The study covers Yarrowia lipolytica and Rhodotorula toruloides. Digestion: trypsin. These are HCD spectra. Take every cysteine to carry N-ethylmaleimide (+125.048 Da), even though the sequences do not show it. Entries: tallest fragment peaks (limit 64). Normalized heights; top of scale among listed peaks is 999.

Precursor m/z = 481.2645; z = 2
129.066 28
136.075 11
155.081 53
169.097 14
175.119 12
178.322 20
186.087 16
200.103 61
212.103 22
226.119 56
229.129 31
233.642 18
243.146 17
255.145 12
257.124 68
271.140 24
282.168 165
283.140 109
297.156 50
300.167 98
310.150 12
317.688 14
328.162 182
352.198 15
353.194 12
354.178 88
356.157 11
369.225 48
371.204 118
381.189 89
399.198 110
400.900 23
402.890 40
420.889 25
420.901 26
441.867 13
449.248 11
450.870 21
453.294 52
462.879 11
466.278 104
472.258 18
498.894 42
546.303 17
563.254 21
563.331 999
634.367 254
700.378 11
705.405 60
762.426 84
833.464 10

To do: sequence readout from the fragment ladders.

The neutral mass calculated from the precursor m/z 481.2645 and charge 2+ is 960.514 Da.

y ions in order from the C-terminus, measured from water plus a proton (19.018):
y1 175.119: +156.101 = R
y3 369.225: +194.106 = tentatively P + P
y4 466.278: +97.053 = P
y5 563.331: +97.053 = P
y6 634.367: +71.036 = A
y7 705.405: +71.038 = A
y8 762.426: +57.021 = G
y9 833.464: +71.038 = A
The last y ion falls 128.06 short of MH+, which corresponds to a gap (could be Q, or A + G, in either order)

b series read N-terminus first; origin at a proton (1.007):
b ion 129.066: +128.059 = a gap (could be Q, or A + G, in either order)
b ion 200.103: +71.037 = A
b ion 257.124: +57.021 = G
b ion 328.162: +71.038 = A
b ion 399.198: +71.036 = A

Together the steps give [gap 128.059]AGAAPP[gap 194.106]R, with each open stretch written as its mass.

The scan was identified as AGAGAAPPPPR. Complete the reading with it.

AG accounts for the 128.059 gap (calc. 128.059).
PP accounts for the 194.106 gap (calc. 194.106).
Whole peptide: calculated 960.514 Da, measured 960.514.

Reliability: 99%
Peak labels:
175.12 y1
369.23 y3
466.28 y4
563.33 y5
282.17 y5++
634.37 y6
317.69 y6++
705.41 y7
762.43 y8
833.46 y9
129.07 b2
200.10 b3
257.12 b4
328.16 b5
399.20 b6
255.15 y2-NH3
352.20 y3-NH3
449.25 y4-NH3
546.30 y5-NH3
310.15 b5-H2O
381.19 b6-H2O
229.13 a4
300.17 a5
371.20 a6
472.26 prec-H2O++
169.10 internal AP
186.09 internal GAG
271.14 internal AGAA
297.16 internal GAAP